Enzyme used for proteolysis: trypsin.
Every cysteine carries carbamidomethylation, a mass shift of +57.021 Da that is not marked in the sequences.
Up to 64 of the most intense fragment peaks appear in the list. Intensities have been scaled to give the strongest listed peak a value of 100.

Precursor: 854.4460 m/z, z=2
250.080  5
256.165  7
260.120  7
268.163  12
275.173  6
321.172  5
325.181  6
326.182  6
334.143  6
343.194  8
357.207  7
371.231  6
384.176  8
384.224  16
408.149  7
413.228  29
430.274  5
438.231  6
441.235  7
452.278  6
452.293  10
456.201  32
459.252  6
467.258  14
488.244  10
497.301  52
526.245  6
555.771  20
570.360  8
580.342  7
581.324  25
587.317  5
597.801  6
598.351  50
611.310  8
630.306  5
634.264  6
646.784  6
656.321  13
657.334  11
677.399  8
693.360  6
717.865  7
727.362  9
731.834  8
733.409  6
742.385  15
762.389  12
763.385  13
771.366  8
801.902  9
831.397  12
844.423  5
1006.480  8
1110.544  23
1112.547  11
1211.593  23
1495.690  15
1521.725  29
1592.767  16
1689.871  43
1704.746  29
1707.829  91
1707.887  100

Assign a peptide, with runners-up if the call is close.
ALAQLTPEIDAFYQK
How sure: 0.99

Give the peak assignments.
parent at 1707.887; b6 at 598.351; b6-NH3 at 581.324; y10 at 1211.593; y9 at 1110.544; y9 2+ at 555.771; b4 at 384.224; y13 2+ at 762.389; a6 at 570.360; b7-H2O at 677.399; y6 at 771.366; y12-H2O 2+ at 717.865; b6-H2O at 580.342; b3 at 256.165; internal-LTPE at 441.235; y3 at 438.231; y2 at 275.173

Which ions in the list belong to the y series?
y2, y3, y6, y9, y10 and y13.

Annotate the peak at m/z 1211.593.
That peak, m/z 1211.593, is y10: the last 10 residues (TPEIDAFYQK), charge 1+.

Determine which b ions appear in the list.
b3, b4 and b6.

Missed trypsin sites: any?
None present.